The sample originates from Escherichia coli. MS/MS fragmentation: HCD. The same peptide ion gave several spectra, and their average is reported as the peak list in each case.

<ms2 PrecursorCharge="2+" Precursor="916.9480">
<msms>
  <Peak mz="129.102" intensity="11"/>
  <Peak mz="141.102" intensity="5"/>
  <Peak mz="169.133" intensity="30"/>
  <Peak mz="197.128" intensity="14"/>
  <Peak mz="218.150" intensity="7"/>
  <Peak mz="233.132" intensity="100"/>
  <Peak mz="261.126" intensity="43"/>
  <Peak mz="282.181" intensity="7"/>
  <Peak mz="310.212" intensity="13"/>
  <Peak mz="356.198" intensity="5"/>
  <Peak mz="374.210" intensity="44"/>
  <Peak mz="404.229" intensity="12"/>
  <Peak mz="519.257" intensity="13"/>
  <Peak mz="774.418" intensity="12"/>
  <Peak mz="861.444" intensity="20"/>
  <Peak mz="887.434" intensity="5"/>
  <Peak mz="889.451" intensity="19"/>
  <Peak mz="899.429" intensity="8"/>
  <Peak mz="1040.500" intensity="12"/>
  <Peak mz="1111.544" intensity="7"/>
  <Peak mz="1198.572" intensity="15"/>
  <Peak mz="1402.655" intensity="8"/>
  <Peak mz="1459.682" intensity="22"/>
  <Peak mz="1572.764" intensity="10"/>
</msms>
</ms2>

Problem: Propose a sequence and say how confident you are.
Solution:
1. MI[+15.9949]IGGFSAY[+15.9949]SGVVDWAK | 0.99

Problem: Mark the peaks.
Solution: {"y2": 218.150, "y3": 404.229, "y4": 519.257, "y7": 774.418, "y8": 861.444, "y9": 1040.500, "y10": 1111.544, "y11": 1198.572, "y13": 1402.655, "y14": 1459.682, "y15": 1572.764, "b2": 261.126, "b3": 374.210, "y1-H2O": 129.102, "b3-H2O": 356.198, "a2": 233.132}

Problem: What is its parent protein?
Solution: Serine hydroxymethyltransferase (glyA, P0A825), residues 169 to 185.

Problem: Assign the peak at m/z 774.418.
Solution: It is y7 at m/z 774.418: the last 7 residues (GVVDWAK), charge 1+.